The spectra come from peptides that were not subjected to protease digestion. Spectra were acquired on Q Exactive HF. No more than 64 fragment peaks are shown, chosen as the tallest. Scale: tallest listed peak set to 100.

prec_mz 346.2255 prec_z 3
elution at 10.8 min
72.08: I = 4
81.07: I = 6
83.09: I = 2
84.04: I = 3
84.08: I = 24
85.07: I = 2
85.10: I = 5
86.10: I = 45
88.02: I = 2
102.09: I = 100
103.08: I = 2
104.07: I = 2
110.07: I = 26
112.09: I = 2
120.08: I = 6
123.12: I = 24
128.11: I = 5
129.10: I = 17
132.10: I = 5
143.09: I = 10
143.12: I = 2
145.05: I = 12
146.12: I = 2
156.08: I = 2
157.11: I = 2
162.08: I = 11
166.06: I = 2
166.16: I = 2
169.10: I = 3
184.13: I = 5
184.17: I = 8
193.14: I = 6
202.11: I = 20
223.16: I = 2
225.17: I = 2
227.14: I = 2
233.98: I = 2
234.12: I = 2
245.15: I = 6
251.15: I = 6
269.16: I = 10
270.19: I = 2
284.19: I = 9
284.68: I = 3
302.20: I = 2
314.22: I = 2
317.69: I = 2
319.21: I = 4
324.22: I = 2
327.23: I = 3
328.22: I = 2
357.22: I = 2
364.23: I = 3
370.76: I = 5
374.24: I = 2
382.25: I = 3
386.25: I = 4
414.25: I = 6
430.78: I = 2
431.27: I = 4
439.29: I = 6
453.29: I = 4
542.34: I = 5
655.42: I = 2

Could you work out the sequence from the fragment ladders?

The neutral mass of the precursor (m/z 346.2255, 3+) is 1035.655 Da.

y fragments, read from the C-terminus, starting with one water and one proton (19.018):
y1 132.10: +113.08 = L/I
y2 269.16: +137.06 = H
y3 382.25: +113.09 = L/I
Step from the final y ion to the whole peptide (MH+): 654.41 = a stretch of undetermined residues

b ladder as read from the N-terminus, with a proton (1.007) as the base:
b2 270.19: +269.18 = a gap, perhaps L/I + R
b3 357.22: +87.03 = S
b4 414.25: +57.03 = G
b5 542.34: +128.09 = K
b6 655.42: +113.08 = L/I
Going from the last b ion to the whole peptide (MH+ minus water): 363.23 = a stretch of undetermined residues

What the steps support is [269.18 Da]SGKLLHL; they leave the rest open. L is written for L/I.

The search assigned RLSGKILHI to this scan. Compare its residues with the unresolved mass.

RL weighs 269.185, for the gap of 269.18.
Peptide mass: 1035.655 Da (calculated).

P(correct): 99%
Marked peaks: Imm-K-NH3 = 84.08, Imm-L/I = 86.10, Imm-H = 110.07, Imm-R-NH3 = 112.09, y1+ = 132.10, y2-H2O+ = 251.15, y2+ = 269.16, b2+ = 270.19, b6-H2O++ = 319.21, b6++ = 328.22, b3+ = 357.22, y3-H2O+ = 364.23, y3+ = 382.25, a4+ = 386.25, b4+ = 414.25, b8++ = 453.29, b5+ = 542.34, b6+ = 655.42